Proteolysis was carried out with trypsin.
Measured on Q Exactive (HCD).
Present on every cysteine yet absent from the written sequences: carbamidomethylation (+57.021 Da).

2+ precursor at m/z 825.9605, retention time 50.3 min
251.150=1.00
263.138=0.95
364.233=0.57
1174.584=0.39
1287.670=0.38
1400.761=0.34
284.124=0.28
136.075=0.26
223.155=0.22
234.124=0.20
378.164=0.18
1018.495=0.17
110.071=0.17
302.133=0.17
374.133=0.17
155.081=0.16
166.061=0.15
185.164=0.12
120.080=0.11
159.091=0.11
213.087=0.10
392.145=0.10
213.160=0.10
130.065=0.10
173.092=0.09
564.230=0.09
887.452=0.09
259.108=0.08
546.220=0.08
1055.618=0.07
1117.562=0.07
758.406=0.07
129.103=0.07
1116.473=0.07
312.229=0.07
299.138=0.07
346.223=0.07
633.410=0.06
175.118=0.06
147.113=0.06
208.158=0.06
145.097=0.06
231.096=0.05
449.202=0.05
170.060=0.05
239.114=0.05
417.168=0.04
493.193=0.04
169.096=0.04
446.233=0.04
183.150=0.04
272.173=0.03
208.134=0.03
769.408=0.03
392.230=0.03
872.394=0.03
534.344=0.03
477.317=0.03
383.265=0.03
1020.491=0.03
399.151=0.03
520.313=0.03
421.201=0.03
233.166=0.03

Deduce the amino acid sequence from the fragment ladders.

The precursor ion (m/z 825.9605, charge 2+) has a neutral mass of 1649.906 Da.

Series: y; read from: C-terminus; start: water plus a proton (19.018):
y1 175.118: +156.100 = R
y2 272.173: +97.055 = P
y4 446.233: +174.060 = maybe S + S
y? 758.406: +312.173 = a gap (residues unknown)
y? 887.452: +129.046 = E
y? 1018.495: +131.043 = M
y? 1117.562: +99.067 = V
y? 1174.584: +57.022 = G
y? 1287.670: +113.086 = L/I
y? 1400.761: +113.091 = L/I
Beyond the last y ion, up to the whole peptide (MH+): 250.15 = a gap that may be H + L/I (this step gives no order)

The b ions, taken from the N-terminus, build up from a proton (1.007):
b2 251.150: +250.143 = a gap that may be H + L/I (this step gives no order)
b3 364.233: +113.083 = L/I
b4 477.317: +113.084 = L/I
b5 534.344: +57.027 = G
b6 633.410: +99.066 = V

Sequence with mass gaps: <gap 250.143>LLGVME<gap 312.173><gap 174.060>PR. Read L as L or I.

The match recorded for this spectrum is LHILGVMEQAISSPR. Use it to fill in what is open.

Gap 250.143 -> LH (250.143)
Gap 312.173 -> QAI (312.180)
Gap 174.060 -> SS (174.064)
The whole peptide comes to 1649.892 Da, against 1649.906 measured.

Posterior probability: 0.90
Fragment ions: {"b2": 251.150, "b3": 364.233, "y11": 1174.584, "y12": 1287.670, "y13": 1400.761, "a2": 223.155, "y9": 1018.495, "Imm-H": 110.071, "y8": 887.452, "y10": 1117.562, "y7": 758.406, "b3-H2O": 346.223, "b6": 633.410, "y1": 175.118, "y4": 446.233, "y2": 272.173, "y14^2+": 769.408, "b5": 534.344, "b4": 477.317, "internal-ILGV": 383.265}